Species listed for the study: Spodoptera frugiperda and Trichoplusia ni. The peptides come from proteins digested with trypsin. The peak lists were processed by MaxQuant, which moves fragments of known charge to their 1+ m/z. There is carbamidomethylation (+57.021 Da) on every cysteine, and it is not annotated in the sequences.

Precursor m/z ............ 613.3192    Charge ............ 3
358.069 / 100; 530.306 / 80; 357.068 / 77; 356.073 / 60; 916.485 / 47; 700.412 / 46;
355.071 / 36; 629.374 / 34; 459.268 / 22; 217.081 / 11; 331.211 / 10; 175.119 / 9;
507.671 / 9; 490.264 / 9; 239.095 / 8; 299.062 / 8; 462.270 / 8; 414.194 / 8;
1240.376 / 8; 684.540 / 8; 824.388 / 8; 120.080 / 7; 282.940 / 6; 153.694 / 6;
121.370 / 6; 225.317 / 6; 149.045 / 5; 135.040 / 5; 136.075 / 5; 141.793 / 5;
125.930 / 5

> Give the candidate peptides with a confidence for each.
LTQFFEGVSEAVAQGVR
Posterior probability: 99%
Competing matches: n/a

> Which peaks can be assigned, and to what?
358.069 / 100 [?]; 530.306 / 80 [y5]; 357.068 / 77 [?]; 356.073 / 60 [?]; 916.485 / 47 [y9]; 700.412 / 46 [y7];
355.071 / 36 [?]; 629.374 / 34 [y6]; 459.268 / 22 [y4]; 217.081 / 11 [?]; 331.211 / 10 [y3]; 175.119 / 9 [y1];
507.671 / 9 [?]; 490.264 / 9 [b4]; 239.095 / 8 [?]; 299.062 / 8 [?]; 462.270 / 8 [a4]; 414.194 / 8 [?];
1240.376 / 8 [?]; 684.540 / 8 [?]; 824.388 / 8 [?]; 120.080 / 7 [Imm-F]; 282.940 / 6 [?]; 153.694 / 6 [?];
121.370 / 6 [?]; 225.317 / 6 [?]; 149.045 / 5 [?]; 135.040 / 5 [?]; 136.075 / 5 [?]; 141.793 / 5 [?];
125.930 / 5 [?]

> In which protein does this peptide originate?
LOW QUALITY PROTEIN: exocyst complex component 1 (LOC126912935, A0A9R0ECI3, Spodoptera frugiperda), residues 565 to 581; it is shared, with other genes numbering 2.